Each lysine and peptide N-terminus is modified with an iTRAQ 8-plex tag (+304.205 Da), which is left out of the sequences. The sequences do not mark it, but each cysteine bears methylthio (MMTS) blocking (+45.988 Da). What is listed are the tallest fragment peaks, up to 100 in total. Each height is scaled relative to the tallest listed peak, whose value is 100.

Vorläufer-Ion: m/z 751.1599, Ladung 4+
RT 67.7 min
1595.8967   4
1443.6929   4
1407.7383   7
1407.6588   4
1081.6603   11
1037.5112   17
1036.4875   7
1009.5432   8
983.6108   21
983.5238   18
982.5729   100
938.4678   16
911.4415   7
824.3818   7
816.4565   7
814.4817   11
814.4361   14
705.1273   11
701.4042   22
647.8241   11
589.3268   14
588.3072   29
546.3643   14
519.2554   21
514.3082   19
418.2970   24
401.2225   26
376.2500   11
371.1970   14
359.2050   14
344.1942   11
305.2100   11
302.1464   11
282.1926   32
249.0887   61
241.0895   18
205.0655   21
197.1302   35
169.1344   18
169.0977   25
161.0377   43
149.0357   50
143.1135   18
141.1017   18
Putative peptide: LQCENVQEIPVFGIVPAIIQTPSR
Confidence: 90%
Other contenders: -
Modifications: only the fixed ones
Formula: C127[13C]7H221N34[15N]O38S2
Cleavages seen: 9 of 23
Taxon: Homo sapiens
Precursor neutral mass: 3000.610 Da
Stretches of unproven order: C3-E4, N5-V6, Q7-V15, P16-A17, Q20-T21, P22-R24
Marked peaks:
mz,ion
359.2050,y3 +PSR
588.3072,y5 +QT
701.4042,y6 +I
814.4817,y7 +I
982.5729,y9 +PA
418.2970,b1 +L
546.3643,b2 +Q
824.3818,b4 +CE
1037.5112,b6 +NV
371.1970,int. QEI
401.2225,int. PVFG
514.3082,int. PVFGI

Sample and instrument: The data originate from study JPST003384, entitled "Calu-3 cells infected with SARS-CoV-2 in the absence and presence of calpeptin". Source species: Homo sapiens. The sample: strain: Calu-3; material: cells. Enzyme: trypsin. Spectrometer: TripleTOF 5600.